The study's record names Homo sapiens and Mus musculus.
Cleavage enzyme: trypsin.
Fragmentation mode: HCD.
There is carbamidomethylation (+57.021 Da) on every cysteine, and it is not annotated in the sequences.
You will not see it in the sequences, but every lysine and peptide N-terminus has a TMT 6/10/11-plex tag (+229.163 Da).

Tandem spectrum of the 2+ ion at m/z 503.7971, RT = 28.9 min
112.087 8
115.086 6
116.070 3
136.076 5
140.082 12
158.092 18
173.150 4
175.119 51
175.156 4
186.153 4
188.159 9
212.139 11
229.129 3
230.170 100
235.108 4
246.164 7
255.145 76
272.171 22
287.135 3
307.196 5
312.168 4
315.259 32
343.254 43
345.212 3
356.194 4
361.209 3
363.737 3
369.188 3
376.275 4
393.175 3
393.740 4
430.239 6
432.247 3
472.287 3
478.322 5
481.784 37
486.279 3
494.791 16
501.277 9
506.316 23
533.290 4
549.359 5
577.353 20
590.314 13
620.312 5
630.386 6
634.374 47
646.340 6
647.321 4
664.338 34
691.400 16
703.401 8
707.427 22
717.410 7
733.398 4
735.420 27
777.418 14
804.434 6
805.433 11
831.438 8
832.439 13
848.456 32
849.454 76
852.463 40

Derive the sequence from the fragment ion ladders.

Precursor: m/z 503.7971; charge: 2+; neutral mass: 1005.580 Da.

y ions: C-terminus first, starting mass water plus a proton (19.018):
y1 175.119: +156.101 = R
y2 272.171: +97.052 = P
y4 430.239: +158.068 = tentatively A + S, or G + T, order unknown
y5 501.277: +71.038 = A
y6 664.338: +163.061 = Y
From the last y ion to the whole peptide (MH+): 342.25 = L/I with the terminal +229.16

We read the b series from the N-terminus, starting from a proton (1.007):
b1 343.254: +342.247 = L/I with the terminal +229.16
b2 506.316: +163.062 = Y
b3 577.353: +71.037 = A
b4 634.374: +57.021 = G
b5 735.420: +101.046 = T
MH+ - H2O - last b ion: 253.16 = tentatively P + R, order unknown

The matched sequence, IYAGTPR, has a theoretical mass of 1005.581 Da. Caveat: nothing in these steps tells L from I.

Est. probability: 0.99
Ions assigned:
y1 175.119
y2 272.171
y4 430.239
y5 501.277
y6 664.338
b1 343.254
b2 506.316
b3 577.353
b4 634.374
b5 735.420
y1-NH3 158.092
y2-NH3 255.145
y3-NH3 356.194
b5-H2O 717.410
a1 315.259
a2 478.322
a3 549.359
a5 707.427
p-H2O(2+) 494.791
internal-YA 235.108
internal-YAGT 393.175
imm(R-NH3) 112.087
imm(Y) 136.076
intact tag 230.170